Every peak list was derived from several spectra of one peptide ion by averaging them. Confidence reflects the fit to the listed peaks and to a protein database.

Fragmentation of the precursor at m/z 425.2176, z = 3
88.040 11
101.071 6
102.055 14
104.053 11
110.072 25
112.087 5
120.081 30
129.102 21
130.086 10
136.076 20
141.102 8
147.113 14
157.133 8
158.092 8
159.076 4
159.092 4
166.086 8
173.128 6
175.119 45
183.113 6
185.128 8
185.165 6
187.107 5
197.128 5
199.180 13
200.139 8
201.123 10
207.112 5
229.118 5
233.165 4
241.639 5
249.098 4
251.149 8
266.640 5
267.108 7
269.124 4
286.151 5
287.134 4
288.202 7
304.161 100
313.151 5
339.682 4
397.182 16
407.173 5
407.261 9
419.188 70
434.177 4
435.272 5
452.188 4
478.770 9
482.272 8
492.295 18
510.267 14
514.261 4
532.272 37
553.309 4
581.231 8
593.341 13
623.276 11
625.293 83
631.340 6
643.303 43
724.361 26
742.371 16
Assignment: EERLDVLDER (0.99)
Elemental formula: C52H88N16O21
Calculated mass: 1272.6310 Da
Explained intensity: 59%
Bonds covered: 5 of 9
Taxon: Escherichia coli
Fragment annotation: 304.161 y_2 | 625.293 b_5-18 | 419.188 y_3 | 175.119 y_1 | 643.303 b_5 | 532.272 y_4 | 724.361 b_6-18 | 742.371 b_6 | 397.182 b_3-18 | 102.055 a_1 | 510.267 b_4-18 | 88.040 imm(D) | 201.123 int LD-28 | 158.092 y_1-17 | 631.340 y_5 | 112.087 imm(R-17) | 313.151 b_5-18^2+ | 266.640 y_4^2+ | 286.151 y_2-18 | 229.118 int LD | 287.134 y_2-17 | 514.261 y_4-18

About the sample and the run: This sample is of Escherichia coli origin. Fragmentation used: HCD.